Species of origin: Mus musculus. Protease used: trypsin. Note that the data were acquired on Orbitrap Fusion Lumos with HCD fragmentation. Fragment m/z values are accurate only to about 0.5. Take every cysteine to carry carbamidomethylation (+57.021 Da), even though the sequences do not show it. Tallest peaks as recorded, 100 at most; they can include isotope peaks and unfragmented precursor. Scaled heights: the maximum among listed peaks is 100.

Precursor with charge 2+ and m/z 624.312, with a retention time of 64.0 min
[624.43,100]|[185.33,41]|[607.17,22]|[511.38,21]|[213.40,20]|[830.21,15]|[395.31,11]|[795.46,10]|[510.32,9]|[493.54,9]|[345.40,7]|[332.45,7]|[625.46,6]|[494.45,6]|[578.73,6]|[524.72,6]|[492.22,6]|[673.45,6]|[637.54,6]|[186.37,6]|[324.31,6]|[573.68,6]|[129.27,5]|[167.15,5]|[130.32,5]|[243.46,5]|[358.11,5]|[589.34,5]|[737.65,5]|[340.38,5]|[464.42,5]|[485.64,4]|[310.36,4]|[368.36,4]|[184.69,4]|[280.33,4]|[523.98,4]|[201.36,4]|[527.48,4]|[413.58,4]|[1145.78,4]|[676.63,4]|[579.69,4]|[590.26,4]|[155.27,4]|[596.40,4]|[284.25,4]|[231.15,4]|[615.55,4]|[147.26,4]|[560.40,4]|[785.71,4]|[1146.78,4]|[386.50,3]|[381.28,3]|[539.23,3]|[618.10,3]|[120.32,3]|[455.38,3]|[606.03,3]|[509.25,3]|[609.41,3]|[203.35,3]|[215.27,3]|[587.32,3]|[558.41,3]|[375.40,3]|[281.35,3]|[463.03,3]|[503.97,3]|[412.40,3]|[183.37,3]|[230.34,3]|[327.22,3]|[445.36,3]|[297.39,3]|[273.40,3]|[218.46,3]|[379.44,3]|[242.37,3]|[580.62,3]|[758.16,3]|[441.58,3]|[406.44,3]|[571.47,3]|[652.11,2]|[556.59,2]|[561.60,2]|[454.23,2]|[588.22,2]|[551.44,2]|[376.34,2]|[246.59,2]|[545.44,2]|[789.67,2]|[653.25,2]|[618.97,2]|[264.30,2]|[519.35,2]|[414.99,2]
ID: (pyro)-QVLEGEDIAYK
Conf.: 0.90
Formula: C56H86N12O20
Theoretical neutral mass: 1246.6081 Da
Cleavages seen: 8 of 10
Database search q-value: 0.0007
From protein: Lamin-B2 (Lmnb2, P21619)
Organism: Mus musculus
Measured neutral mass: 1246.609 Da
Residues the ladder does not order: Q1-V2, D7-I8
Matched peaks: y7 (795.46) | b5 (510.32) | b5-H2O (492.22) | b3 (324.31) | y1-H2O (129.27) | y2 (310.36) | precursor-H2O++ (615.55) | y1 (147.26) | y3 (381.28) | y5 (609.41) | y8++ (463.03) | y9++ (519.35)